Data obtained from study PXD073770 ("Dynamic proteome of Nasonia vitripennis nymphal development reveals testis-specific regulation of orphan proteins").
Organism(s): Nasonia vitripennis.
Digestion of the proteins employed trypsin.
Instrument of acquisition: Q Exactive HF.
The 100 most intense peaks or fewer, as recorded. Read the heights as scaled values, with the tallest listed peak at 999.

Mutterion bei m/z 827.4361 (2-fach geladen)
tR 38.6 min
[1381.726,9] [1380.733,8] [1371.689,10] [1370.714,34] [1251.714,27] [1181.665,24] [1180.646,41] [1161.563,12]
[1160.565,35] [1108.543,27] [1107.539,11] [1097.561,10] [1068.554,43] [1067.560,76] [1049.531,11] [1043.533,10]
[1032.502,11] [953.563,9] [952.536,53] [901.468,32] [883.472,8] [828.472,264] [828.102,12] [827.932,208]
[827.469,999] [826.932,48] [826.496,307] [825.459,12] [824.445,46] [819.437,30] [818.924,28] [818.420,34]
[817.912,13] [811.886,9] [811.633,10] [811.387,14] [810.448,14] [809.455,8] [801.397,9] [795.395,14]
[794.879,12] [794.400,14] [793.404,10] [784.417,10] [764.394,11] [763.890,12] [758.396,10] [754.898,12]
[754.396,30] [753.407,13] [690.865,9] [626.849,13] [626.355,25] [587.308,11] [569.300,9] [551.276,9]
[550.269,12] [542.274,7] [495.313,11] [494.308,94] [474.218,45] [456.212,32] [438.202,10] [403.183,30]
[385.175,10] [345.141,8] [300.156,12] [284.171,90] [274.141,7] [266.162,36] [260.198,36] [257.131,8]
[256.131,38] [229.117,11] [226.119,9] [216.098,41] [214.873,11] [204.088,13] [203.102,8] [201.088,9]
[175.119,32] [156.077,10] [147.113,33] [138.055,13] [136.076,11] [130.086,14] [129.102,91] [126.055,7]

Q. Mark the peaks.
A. 494.308 y4, 129.102 y1-H2O, 284.171 y2, 1067.560 y9, 952.536 y8, 824.445 y7, 474.218 b5, 1068.554 y9 13C, 1180.646 y10, 256.131 b3-H2O, 266.162 y2-H2O, 1160.565 b11, 1370.714 b13, 818.420 p-H2O(2+), 147.113 y1, 456.212 b5-H2O, 901.468 b9, 403.183 b4, 754.396 b14(2+), 818.924 p-H2O(2+) 13C, 1251.714 y11, 626.355 y11(2+), 130.086 y1-NH3, 753.407 y6, 300.156 internal-VEA, 754.898 b14(2+) 13C, 1161.563 b11 13C, 1032.502 b10, 229.117 internal-VE, 495.313 y4 13C, 587.308 b6, 385.175 b4-H2O, 569.300 b6-H2O, 226.119 internal-QP, 1381.726 y12 13C, 690.865 y12(2+), 201.088 internal-EA, 1380.733 y12, 257.131 b3-H2O 13C, 274.141 b3

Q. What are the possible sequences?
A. SSVEAIDKAMQPIHK, 0.99